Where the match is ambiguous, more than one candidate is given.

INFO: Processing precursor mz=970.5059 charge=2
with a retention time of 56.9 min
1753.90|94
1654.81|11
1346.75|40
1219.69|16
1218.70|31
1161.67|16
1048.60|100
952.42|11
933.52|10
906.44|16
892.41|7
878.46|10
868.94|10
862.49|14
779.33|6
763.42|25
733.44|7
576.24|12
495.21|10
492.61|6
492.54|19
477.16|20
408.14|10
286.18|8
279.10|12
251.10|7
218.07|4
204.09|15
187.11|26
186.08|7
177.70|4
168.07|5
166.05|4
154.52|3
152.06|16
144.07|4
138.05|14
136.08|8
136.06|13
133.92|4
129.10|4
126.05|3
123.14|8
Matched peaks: 187.11 = y2, 286.18 = y3, 733.44 = y6, 1048.60 = y9, 1161.67 = y10, 1218.70 = y11, 1346.75 = y12, 279.10 = b2, 408.14 = b3, 779.33 = b7, 892.41 = b8, 1654.81 = b14, 1753.90 = b15, 477.16 = b4-H2O, 576.24 = b5-H2O, 868.94 = b15-NH3(2+), 251.10 = a2, 136.08 = Y immonium
Peptide call: DYESVQGLPAFRYKVPA, 99%
Modifications: none; Theoretical neutral mass: 1938.9840 Da; Bonds covered: 9 of 16; Measured neutral mass: 1938.997 Da

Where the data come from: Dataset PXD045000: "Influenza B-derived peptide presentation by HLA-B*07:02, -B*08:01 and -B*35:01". The specimen is from Homo sapiens. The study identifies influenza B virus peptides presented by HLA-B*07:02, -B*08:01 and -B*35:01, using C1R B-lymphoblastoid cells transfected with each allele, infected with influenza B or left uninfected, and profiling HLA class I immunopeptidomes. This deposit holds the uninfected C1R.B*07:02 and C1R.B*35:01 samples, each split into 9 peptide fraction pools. Cryomilled cell lysis, HLA-I immunoaffinity purification with W6/32, acid elution, RP-HPLC fractionation pooled into 9 pools, iRT peptides spiked; DDA LC-MS/MS on Q Exactive Plus. The sample: strain: C1R.B*35:01; material: B-lymphoblastoid cells; genotype: transfected with HLA-B*35:01; treatment: uninfected; extract: HLA class I peptides immunopurified with W6/32 antibody; fraction: pool 5. Prep note: protease digestion skipped.